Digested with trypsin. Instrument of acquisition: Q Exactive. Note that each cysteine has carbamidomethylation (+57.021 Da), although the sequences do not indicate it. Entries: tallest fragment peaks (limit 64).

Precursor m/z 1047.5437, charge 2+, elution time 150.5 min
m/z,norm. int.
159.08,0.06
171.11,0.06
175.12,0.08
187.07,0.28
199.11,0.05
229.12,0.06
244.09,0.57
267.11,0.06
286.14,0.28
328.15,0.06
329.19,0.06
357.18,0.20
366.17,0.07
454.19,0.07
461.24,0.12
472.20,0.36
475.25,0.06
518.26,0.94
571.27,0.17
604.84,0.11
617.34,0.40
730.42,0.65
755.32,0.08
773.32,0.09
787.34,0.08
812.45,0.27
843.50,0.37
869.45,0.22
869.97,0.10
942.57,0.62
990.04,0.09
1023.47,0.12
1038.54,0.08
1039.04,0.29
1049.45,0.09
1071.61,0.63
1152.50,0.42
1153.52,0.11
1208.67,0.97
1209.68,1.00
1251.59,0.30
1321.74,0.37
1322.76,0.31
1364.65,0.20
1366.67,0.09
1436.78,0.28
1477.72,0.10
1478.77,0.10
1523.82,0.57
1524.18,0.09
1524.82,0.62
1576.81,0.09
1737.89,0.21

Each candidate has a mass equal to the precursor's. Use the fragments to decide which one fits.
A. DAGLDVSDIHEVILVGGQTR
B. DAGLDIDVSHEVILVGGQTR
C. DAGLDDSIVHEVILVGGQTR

A fits best. For the b and y ions, the match counts are 28 for A, 23 for B and 24 for C.

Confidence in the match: very strong
Ion assignments:
| m/z | ion |
|---|---|
| 175.12 | y1 |
| 461.24 | y4 |
| 518.26 | y5 |
| 617.34 | y6 |
| 730.42 | y7 |
| 843.50 | y8 |
| 942.57 | y9 |
| 1071.61 | y10 |
| 1208.67 | y11 |
| 604.84 | y11(2+) |
| 1321.74 | y12 |
| 1436.78 | y13 |
| 1523.82 | y14 |
| 1737.89 | y16 |
| 869.45 | y16(2+) |
| 990.04 | y19(2+) |
| 187.07 | b2 |
| 244.09 | b3 |
| 357.18 | b4 |
| 472.20 | b5 |
| 571.27 | b6 |
| 773.32 | b8 |
| 1023.47 | b10 |
| 1152.50 | b11 |
| 1251.59 | b12 |
| 1364.65 | b13 |
| 1477.72 | b14 |
| 1576.81 | b15 |
| 454.19 | b5-H2O |
| 755.32 | b8-H2O |
| 159.08 | a2 |
| 1038.54 | p-H2O(2+) |
| 1039.04 | p-NH3(2+) |
| 171.11 | int GL |
| 229.12 | int LD |
| 267.11 | int HE |
| 286.14 | int GLD |
| 366.17 | int DIH |
| 1209.68 | y11 M+1 |
| 1524.82 | y14 M+1 |